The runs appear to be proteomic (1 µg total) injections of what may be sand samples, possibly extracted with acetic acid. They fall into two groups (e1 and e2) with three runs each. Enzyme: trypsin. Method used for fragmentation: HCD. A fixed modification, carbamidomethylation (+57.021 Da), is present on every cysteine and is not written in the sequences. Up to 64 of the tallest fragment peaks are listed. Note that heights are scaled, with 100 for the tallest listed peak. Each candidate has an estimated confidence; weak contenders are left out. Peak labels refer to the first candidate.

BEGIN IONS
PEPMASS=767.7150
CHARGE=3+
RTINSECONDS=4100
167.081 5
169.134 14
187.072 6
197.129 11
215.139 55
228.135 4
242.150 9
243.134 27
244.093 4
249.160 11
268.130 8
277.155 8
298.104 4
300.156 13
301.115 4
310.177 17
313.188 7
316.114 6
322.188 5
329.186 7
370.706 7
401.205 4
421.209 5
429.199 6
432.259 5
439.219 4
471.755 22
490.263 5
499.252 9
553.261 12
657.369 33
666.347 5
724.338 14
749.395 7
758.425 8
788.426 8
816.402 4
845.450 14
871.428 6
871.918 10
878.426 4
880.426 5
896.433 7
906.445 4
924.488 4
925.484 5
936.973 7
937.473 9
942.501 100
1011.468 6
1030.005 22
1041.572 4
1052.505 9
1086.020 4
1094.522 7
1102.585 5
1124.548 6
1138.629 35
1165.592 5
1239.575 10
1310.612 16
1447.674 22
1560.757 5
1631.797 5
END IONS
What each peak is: 310.177: y2+ +YK, 439.219: y3+ +E, 553.261: y4+ +N, 666.347: y5+ +L, 896.433: y7+ +ET, 1011.468: y8+ +D, 1124.548: y9+ +L, 1239.575: y10+ +D, 1310.612: y11+ +A, 1447.674: y12+ +H, 724.338: y12++, 1560.757: y13+ +I, 1631.797: y14+ +A, 816.402: y14++, 880.426: y15++ +Q, 936.973: y16++ +I, 1030.005: y18++ +GE, 1094.522: y19++ +E, 243.134: b2+ +LE, 300.156: b3+ +G, 429.199: b4+ +E, 421.209: y3-H2O+, 268.130: y4-H2O++, 878.426: y7-H2O+, 871.428: y15-H2O++, 871.918: y15-NH3++, 1086.020: y19-NH3++, 215.139: a2+, 401.205: a4+, 187.072: int EG, 228.135: int LN, 242.150: int IQ, 244.093: int NE, 298.104: int EGE-H2O, 313.188: int IQA, 316.114: int EGE, 322.188: int AIH, 937.473: y16++ 13C
Plausible peptides: {"LEGEIQAIHADLDETLNEYK": "confident"}
Chemical formula: C100H157N25O37; Error: +2.6 ppm; Explained intensity: 51%; Bond coverage: 17 of 19; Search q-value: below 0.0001; Measured neutral mass: 2300.123 Da; Stretches of unproven order: E14-T15, Y19-K20